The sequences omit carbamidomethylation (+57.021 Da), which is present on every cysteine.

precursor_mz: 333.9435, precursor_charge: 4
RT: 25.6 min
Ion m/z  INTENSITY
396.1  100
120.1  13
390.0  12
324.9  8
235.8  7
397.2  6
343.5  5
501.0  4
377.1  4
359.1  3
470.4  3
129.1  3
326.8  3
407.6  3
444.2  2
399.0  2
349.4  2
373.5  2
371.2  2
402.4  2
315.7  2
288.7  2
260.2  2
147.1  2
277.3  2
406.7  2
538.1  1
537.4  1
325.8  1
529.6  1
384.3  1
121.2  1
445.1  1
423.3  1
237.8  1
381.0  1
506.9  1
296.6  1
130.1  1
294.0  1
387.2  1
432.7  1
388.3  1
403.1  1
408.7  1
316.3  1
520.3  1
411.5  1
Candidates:
1) FGKGEESKPLLK [0.99]
PTMs: none; Chemical formula: C61H101N15O18; Calculated monoisotopic mass: 1331.7449 Da; Precursor error: -0.0 ppm; Intensity explained: 71%; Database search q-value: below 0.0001; Precursor neutral mass: 1331.745 Da; Order taken from the database: G2-K3, G4-E6, S7-K8, L10-K12
Ion assignments: y3 = 373.5, y4 = 470.4, y4^2 = 235.8, y6^2 = 343.5, y9^2 = 501.0, y11^3 = 396.1, b6^2 = 324.9, y1-H2O = 129.1, b4 or y11-H2O^3 = 390.0, imm. F = 120.1

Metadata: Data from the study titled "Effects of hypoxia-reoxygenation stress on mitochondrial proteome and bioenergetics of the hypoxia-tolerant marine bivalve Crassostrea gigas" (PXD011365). This sample is of Magallana gigas origin. Conditions of this sample: material: gill mitochondria; extract: phosphoprotein-enriched mitochondrial proteins. Digestion: trypsin. The spectra were recorded with CID fragmentation. MS2 resolution: low (0.5 m/z tolerance).